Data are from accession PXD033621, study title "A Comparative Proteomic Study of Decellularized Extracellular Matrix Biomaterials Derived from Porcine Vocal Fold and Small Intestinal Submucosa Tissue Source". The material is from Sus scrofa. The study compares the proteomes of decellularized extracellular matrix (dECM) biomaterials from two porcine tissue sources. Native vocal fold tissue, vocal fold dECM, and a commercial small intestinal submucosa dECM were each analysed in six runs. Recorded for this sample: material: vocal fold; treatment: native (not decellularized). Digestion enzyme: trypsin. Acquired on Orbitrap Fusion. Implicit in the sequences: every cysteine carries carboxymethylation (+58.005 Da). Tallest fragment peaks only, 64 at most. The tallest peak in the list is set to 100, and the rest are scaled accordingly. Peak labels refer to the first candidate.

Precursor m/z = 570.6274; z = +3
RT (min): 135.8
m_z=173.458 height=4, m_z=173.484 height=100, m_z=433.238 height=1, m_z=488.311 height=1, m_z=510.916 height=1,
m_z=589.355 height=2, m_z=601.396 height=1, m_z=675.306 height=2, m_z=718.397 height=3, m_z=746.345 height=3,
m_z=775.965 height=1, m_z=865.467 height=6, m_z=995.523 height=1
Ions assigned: 589.355 y5 | 718.397 y6 +E | 865.467 y7 +F | 433.238 y7²⁺ | 675.306 b6 | 746.345 b7 +A
Interpretation: ADM[+15.9949]VIEAVFEELSLK, fairly confident
PTMs: oxidation on M3; Calculated mass: 1708.8593 Da; Precursor mass error: +0.6 ppm; Share of listed intensity explained: 13%; Backbone bonds with an ion: 5 of 14; Measured neutral mass: 1708.860 Da; Order not fixed by the main ion series: A1-E6, E11-K15